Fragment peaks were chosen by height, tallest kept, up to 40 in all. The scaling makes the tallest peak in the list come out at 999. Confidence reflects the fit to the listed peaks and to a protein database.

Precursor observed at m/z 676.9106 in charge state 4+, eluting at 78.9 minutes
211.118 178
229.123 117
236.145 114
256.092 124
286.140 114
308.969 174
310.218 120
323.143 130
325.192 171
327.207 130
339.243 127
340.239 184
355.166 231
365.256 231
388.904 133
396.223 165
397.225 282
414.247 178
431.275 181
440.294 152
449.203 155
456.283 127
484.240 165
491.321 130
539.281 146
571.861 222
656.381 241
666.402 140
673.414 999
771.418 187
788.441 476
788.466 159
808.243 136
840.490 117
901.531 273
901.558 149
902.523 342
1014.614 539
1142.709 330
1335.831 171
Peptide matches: {"AITQLILNLVEGSPIKLIDGGKQKR": "90%"}
Chemical formula: C121H214N34O35 | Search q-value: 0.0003 | Stretches of unproven order: A1-I15, G20-K22, Q23-R25
Fragment ions:
y3: 431.275
y6: 673.414
y7: 788.441
y8: 901.531
y9: 1014.614
y10: 1142.709
y10^2+: 571.861
y3-NH3: 414.247
y6-NH3: 656.381
y7-NH3: 771.418
y12-NH3: 1335.831
b4-H2O: 396.223
int. VEG: 286.140
int. NLV: 327.207
int. PIK: 339.243
int. ITQL: 456.283

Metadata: Cleavage enzyme: trypsin.